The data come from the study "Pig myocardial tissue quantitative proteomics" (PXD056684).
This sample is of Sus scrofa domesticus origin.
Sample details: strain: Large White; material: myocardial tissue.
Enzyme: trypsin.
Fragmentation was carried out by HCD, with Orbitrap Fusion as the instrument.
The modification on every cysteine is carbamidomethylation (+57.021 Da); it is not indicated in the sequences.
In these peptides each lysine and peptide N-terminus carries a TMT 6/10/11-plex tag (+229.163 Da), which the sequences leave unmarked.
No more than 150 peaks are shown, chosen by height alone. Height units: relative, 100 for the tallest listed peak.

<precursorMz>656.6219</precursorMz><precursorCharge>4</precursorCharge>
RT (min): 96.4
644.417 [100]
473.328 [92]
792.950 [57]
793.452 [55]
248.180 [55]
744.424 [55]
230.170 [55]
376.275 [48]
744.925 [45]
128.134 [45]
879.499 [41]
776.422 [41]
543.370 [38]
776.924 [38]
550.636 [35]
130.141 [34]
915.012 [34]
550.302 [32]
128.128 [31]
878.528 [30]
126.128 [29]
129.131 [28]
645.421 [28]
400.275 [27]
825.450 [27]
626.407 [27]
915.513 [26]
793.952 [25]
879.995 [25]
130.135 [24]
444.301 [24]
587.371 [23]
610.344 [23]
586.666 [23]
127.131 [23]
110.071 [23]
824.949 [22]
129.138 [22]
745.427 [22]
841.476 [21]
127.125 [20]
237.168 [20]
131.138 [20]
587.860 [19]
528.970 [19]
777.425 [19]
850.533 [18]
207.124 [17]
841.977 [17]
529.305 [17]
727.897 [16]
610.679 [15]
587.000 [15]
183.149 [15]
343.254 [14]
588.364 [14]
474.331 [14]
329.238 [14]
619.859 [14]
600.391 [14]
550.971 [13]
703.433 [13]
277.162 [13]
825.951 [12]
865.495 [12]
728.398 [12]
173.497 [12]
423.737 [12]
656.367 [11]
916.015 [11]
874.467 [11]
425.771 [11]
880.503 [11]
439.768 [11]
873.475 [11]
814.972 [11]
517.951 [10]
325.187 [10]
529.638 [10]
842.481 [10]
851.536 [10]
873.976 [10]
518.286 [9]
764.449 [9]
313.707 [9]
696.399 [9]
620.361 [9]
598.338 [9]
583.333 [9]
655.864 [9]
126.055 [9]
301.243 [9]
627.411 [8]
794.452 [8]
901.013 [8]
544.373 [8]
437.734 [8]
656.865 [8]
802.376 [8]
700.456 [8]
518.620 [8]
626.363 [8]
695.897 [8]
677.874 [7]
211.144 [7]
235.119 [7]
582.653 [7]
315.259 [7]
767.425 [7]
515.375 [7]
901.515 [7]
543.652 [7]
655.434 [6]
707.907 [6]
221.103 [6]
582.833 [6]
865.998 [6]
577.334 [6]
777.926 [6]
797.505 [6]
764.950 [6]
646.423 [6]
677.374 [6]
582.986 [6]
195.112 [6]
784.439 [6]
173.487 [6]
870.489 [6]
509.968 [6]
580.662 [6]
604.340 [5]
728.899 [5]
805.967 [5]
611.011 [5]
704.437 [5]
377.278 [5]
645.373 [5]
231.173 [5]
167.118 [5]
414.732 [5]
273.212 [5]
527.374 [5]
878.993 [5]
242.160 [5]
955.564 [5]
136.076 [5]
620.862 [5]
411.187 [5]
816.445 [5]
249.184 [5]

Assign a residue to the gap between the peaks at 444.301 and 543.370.
That is a gap of 99.069, so it matches valine (V) (residue mass 99.068).

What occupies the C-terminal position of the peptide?
Residue: lysine (K).

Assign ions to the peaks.
376.275 (y1) | 767.425 (y4) | 619.859 (y8++) | 677.374 (y9++) | 727.897 (y10++) | 776.422 (y11++) | 517.951 (y11+++) | 824.949 (y12++) | 550.302 (y12+++) | 873.475 (y13++) | 582.653 (y13+++) | 343.254 (b1) | 444.301 (b2) | 543.370 (b3) | 644.417 (b4) | 878.528 (b6) | 439.768 (b6++) | 703.433 (y4-CH4SO) | 587.860 (y8-CH4SO++) | 645.373 (y9-CH4SO++) | 695.897 (y10-CH4SO++) | 744.424 (y11-CH4SO++) | 792.950 (y12-CH4SO++) | 841.476 (y13-CH4SO++) | 626.407 (b4-H2O) | 315.259 (a1) | 515.375 (a3) | 850.533 (a6) | 411.187 (int PPTD) | 110.071 (imm(H)) | 230.170 (cleaved tag) | 126.128 (reporter) | 127.125 (reporter) | 127.131 (reporter) | 128.128 (reporter) | 128.134 (reporter) | 129.131 (reporter) | 129.138 (reporter) | 130.135 (reporter) | 130.141 (reporter) | 131.138 (reporter) | 231.173 (cleaved tag isotope) | 377.278 (y1 isotope) | 518.286 (y11+++ isotope) | 518.620 (y11+++ 2nd isotope) | 544.373 (b3 isotope) | 550.636 (y12+++ isotope) | 550.971 (y12+++ 2nd isotope) | 582.986 (y13+++ isotope) | 588.364 (y8-CH4SO++ isotope) | 620.361 (y8++ isotope) | 620.862 (y8++ 2nd isotope) | 627.411 (b4-H2O isotope) | 645.421 (b4 isotope) | 646.423 (b4 2nd isotope) | 677.874 (y9++ isotope) | 696.399 (y10-CH4SO++ isotope) | 704.437 (y4-CH4SO isotope) | 728.398 (y10++ isotope) | 728.899 (y10++ 2nd isotope) | 744.925 (y11-CH4SO++ isotope) | 745.427 (y11-CH4SO++ 2nd isotope) | 776.924 (y11++ isotope) | 777.425 (y11++ 2nd isotope) | 777.926 (y11++ 3rd isotope) | 793.452 (y12-CH4SO++ isotope) | 793.952 (y12-CH4SO++ 2nd isotope) | 794.452 (y12-CH4SO++ 3rd isotope) | 825.450 (y12++ isotope) | 825.951 (y12++ 2nd isotope) | 841.977 (y13-CH4SO++ isotope) | 842.481 (y13-CH4SO++ 2nd isotope) | 851.536 (a6 isotope) | 873.976 (y13++ isotope)

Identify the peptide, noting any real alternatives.
LTVTPHPPPTDTTLRPM(+15.99)FK
Confidence: very strong, 99%

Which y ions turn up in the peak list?
y1, y4, y8, y9, y10, y11, y12 and y13.

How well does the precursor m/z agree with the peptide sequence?
The mass error is -0.9 ppm, as the calculated m/z is 656.6225.

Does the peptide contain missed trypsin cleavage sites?
Count: 0.

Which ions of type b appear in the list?
b1, b2, b3, b4 and b6.